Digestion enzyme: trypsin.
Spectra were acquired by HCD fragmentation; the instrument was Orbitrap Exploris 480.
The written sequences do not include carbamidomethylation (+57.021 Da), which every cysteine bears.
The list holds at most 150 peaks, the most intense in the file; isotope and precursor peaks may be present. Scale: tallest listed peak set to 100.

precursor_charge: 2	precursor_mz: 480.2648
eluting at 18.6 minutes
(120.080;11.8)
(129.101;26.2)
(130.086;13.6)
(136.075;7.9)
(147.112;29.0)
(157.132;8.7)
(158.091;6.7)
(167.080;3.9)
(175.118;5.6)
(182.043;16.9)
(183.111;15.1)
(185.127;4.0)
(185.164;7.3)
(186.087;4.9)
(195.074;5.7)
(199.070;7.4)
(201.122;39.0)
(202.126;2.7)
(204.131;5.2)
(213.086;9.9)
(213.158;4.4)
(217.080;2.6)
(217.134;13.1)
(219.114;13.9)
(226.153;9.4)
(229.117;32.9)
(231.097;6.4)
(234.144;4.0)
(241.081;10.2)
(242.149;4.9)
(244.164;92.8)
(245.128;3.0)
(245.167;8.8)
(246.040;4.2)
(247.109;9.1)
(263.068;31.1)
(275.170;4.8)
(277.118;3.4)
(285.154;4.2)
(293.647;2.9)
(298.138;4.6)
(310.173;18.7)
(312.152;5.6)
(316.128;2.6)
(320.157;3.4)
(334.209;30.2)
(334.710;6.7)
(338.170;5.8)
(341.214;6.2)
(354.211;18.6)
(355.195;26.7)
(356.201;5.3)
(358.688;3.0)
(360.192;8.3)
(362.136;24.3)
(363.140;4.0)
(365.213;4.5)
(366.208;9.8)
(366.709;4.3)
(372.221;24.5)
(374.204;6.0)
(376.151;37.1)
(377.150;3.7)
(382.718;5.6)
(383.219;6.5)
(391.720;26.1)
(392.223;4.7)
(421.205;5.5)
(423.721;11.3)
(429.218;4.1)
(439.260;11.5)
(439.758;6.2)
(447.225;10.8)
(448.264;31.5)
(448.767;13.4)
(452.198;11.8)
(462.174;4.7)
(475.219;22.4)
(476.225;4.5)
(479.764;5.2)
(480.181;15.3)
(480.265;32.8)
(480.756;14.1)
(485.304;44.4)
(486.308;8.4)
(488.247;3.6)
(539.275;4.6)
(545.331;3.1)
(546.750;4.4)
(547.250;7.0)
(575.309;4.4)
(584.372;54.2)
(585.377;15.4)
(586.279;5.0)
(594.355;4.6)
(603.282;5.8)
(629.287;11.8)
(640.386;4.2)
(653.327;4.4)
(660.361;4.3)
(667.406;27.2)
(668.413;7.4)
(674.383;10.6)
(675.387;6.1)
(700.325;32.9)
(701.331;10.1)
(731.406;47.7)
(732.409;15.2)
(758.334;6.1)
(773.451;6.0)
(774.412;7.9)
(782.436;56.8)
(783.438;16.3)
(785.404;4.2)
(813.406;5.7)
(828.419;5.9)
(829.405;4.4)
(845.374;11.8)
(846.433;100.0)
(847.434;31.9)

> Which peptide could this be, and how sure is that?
{"IDM[+15.9949]VIQPK": 0.99}

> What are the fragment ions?
* 129.101 = y1-H2O
* 130.086 = y1-NH3
* 147.112 = y1
* 185.164 = internal VI-CO
* 201.122 = a2
* 202.126 = a2 M+1
* 213.158 = internal VI
* 219.114 = internal M[+15.9949]V-CO
* 226.153 = y2-H2O
* 229.117 = b2
* 242.149 = internal IQ
* 244.164 = y2
* 245.167 = y2 M+1
* 247.109 = internal M[+15.9949]V
* 263.068 = internal DM[+15.9949]
* 312.152 = b3-CH4SO
* 334.209 = y6-CH4SO++
* 334.710 = y6-CH4SO++ M+1
* 341.214 = internal VIQ
* 354.211 = y3-H2O
* 355.195 = y3-NH3
* 356.201 = y3-NH3 M+1
* 360.192 = internal M[+15.9949]VI
* 362.136 = internal DM[+15.9949]V
* 363.140 = internal DM[+15.9949]V M+1
* 366.208 = y6++
* 366.709 = y6++ M+1
* 372.221 = y3
* 376.151 = b3
* 391.720 = y7-CH4SO++
* 392.223 = y7-CH4SO++ M+1
* 423.721 = y7++
* 447.225 = a4
* 448.264 = p-CH4SO++
* 448.767 = p-CH4SO++ M+1
* 475.219 = b4
* 476.225 = b4 M+1
* 480.265 = p++
* 485.304 = y4
* 486.308 = y4 M+1
* 488.247 = internal M[+15.9949]VIQ
* 584.372 = y5
* 585.377 = y5 M+1
* 667.406 = y6-CH4SO
* 668.413 = y6-CH4SO M+1
* 731.406 = y6
* 732.409 = y6 M+1
* 782.436 = y7-CH4SO
* 783.438 = y7-CH4SO M+1
* 813.406 = b7
* 828.419 = y7-H2O
* 829.405 = y7-NH3
* 846.433 = y7
* 847.434 = y7 M+1

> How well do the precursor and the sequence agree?
Error in ppm: -0.7 (calculated m/z 480.2652).

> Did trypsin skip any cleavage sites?
Count: 0.

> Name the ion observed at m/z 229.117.
That peak, m/z 229.117, is b2: the first 2 residues (ID), charge 1+.